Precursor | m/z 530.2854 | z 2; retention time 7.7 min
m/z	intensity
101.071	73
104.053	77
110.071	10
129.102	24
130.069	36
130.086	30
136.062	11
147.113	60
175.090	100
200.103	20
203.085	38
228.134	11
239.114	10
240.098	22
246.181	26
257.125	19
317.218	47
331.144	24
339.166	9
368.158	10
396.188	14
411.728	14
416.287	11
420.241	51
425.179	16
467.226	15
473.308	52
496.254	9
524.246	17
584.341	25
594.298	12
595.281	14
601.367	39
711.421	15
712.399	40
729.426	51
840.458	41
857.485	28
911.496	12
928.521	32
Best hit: MAQQQGVAVK
Est. probability: 0.99
Modified residues: none
Elemental formula: C44H78N14O14S
Theoretical neutral mass: 1058.5543 Da
Precursor mass error: +1.9 ppm
Explained intensity: 75%
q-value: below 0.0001
Measured neutral mass: 1058.556 Da
Residues the ladder does not order: none
Fragment ions:
101.071	73	imm Q
104.053	77	imm M
110.071	10	?
129.102	24	y1-H2O
130.069	36	?
130.086	30	y1-NH3
136.062	11	?
147.113	60	y1
175.090	100	a2
200.103	20	AQ internal
203.085	38	b2
228.134	11	GVA internal
239.114	10	?
240.098	22	?
246.181	26	y2
257.125	19	QQ internal
317.218	47	y3
331.144	24	b3
339.166	9	?
368.158	10	?
396.188	14	?
411.728	14	?
416.287	11	y4
420.241	51	?
425.179	16	?
467.226	15	?
473.308	52	y5
496.254	9	?
524.246	17	?
584.341	25	y6-NH3
594.298	12	?
595.281	14	?
601.367	39	y6
711.421	15	?
712.399	40	y7-NH3
729.426	51	y7
840.458	41	y8-NH3
857.485	28	y8
911.496	12	y9-NH3
928.521	32	y9

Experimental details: Digestion of the proteins employed trypsin. Fragmentation mode: HCD.